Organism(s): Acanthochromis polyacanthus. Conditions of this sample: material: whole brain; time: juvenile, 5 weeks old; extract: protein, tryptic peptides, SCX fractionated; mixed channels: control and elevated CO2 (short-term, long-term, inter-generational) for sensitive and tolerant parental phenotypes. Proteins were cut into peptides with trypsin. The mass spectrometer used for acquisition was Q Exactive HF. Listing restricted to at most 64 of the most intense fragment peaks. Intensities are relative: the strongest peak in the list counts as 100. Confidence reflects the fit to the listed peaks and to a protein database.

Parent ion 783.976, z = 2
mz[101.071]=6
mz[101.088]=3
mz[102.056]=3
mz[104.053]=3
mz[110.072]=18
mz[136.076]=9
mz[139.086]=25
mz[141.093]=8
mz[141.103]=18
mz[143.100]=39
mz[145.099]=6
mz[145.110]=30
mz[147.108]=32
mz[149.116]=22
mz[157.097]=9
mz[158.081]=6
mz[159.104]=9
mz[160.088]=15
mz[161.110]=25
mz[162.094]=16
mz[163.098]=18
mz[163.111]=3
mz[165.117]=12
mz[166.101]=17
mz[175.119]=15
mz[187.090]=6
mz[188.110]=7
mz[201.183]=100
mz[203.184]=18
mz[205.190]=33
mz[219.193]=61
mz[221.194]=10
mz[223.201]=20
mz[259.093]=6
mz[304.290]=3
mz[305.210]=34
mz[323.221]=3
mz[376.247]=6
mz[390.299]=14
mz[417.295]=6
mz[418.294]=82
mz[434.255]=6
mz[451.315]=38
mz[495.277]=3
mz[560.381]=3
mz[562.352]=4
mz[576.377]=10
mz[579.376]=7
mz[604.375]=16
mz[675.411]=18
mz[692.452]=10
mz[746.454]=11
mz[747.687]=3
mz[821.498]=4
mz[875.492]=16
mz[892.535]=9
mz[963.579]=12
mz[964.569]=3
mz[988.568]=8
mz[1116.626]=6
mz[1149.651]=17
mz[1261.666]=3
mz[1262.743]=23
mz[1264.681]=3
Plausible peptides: {"[+304.2054]-LWAAELQK[+304.2054]": 0.99}
Molecular formula: C59[13C]14H119N17[15N]2O18
Calculated mass: 1565.9391 Da
Matched intensity: 32%
Observed mass: 1565.937 Da
Residues the ladder does not order: none
Interpreted peaks:
ion	m/z
y1	451.315
y2	579.376
y3	692.452
y4	821.498
y5	892.535
y6	963.579
y7	1149.651
b1	418.294
b2	604.375
b3	675.411
b4	746.454
b5	875.492
b6	988.568
b7	1116.626
y2-NH3	562.352
a1	390.299
a2	576.377
immonium Q	101.071
immonium E	102.056
cleaved tag	305.210